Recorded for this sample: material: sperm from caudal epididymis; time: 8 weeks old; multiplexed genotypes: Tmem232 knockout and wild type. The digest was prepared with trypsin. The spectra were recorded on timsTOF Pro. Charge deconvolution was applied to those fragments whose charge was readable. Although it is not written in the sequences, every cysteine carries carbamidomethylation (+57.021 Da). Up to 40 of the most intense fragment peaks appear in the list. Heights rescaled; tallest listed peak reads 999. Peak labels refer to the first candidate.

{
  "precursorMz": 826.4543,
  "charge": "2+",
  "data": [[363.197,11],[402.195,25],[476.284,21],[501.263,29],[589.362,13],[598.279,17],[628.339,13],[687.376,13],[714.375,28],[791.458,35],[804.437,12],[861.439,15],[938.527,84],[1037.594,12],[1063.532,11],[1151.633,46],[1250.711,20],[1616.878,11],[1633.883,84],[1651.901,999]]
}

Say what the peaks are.
y3 +TSR (363.197) | y4 +L (476.284) | y5 +I (589.362) | y7 +TT (791.458) | y8 +F (938.527) | y9 +V (1037.594) | y10 +N (1151.633) | y11 +V (1250.711) | b4 (402.195) | b5 +V (501.263) | b7 +NV (714.375) | b8 +F (861.439) | b10 +TT (1063.532) | b6-NH3 (598.279) | b13-NH3^2 (687.376) | prec (1651.901)

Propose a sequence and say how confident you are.
KGTDVNVFTTILTSR
P(correct): 0.99

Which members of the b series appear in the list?
b4, b5, b7, b8 and b10.